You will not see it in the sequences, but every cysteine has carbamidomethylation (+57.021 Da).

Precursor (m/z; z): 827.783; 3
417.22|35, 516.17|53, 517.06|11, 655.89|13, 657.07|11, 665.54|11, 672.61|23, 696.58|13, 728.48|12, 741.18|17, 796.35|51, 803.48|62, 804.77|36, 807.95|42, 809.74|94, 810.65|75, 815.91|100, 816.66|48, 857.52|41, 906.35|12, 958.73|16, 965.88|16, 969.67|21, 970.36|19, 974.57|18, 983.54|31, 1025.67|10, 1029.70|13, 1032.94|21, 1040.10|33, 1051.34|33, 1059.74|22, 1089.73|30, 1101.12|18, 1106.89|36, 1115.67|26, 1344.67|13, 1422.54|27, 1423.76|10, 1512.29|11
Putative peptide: [Delta:H(2)C(2)]-LLQYSDALEHLLTTGQGVVLER [very low]
Assigned peaks: 516.17 = y4, 857.52 = y8, 417.22 = y3, 1051.34 = y19++, 983.54 = b18++, 1089.73 = b20++, 1422.54 = b12 or y13, 672.61 = y6, 1059.74 = y10 or b9, 969.67 = y18++, 1032.94 = b19++, 974.57 = b18-H2O++, 958.73 = y9, 728.48 = b6-H2O, 517.06 = y4 iso1

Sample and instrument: The sample derives from Homo sapiens. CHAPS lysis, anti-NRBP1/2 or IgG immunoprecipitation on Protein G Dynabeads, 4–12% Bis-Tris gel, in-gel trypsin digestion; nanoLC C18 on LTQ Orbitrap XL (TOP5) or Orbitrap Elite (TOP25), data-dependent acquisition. Experimental condition: strain: MCF-7; material: cells; extract: immunoprecipitate, in-gel trypsin digest. The enzyme used for digestion was trypsin. Expect fragment mass errors of up to 0.5 m/z.